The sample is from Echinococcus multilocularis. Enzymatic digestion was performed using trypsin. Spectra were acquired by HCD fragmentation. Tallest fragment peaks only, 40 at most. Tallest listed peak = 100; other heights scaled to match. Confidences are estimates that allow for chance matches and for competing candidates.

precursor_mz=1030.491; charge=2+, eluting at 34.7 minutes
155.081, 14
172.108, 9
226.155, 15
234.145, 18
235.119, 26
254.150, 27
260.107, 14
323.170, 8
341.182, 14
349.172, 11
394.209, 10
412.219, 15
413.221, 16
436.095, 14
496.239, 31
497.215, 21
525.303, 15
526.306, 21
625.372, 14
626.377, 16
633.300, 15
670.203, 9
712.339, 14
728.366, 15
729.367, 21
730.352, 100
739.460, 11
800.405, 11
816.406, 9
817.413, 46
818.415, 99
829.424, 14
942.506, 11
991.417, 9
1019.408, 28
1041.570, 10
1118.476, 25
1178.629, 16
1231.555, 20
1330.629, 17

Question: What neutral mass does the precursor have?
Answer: Using (m/z − 1.00728) × 2, the mass is 2058.967 Da.

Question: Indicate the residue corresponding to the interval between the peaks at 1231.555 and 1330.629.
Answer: Between the peaks lies a gap of 99.074, matching valine (V), for which the residue mass is 99.068.

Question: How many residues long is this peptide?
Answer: The peptide has 17 residues.

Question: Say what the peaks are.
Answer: 234.15 y2 | 349.17 y3 | 496.24 y4 | 633.30 y5 | 730.35 y6 | 829.42 y7 | 942.51 y8 | 1041.57 y9 | 1178.63 y10 | 260.11 b2 | 1019.41 b8 | 1118.48 b9 | 1231.56 b10 | 1330.63 b11 | 712.34 y6-18 | 991.42 a8 | 235.12 internal PH | 436.10 internal C[Carbamidomethyl]C[Carbamidomethyl]D | 497.22 internal PHFD

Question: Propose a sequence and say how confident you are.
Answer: VC[Carbamidomethyl]C[Carbamidomethyl]DYALHVIVPHFDSK, probability 0.99

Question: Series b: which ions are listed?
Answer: b2, b8, b9, b10 and b11.

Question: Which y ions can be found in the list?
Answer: y2, y3, y4, y5, y6, y7, y8, y9 and y10.

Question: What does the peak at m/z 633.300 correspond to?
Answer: m/z 633.300 is assigned as y5, that is, the last 5 residues (HFDSK), charge 1+.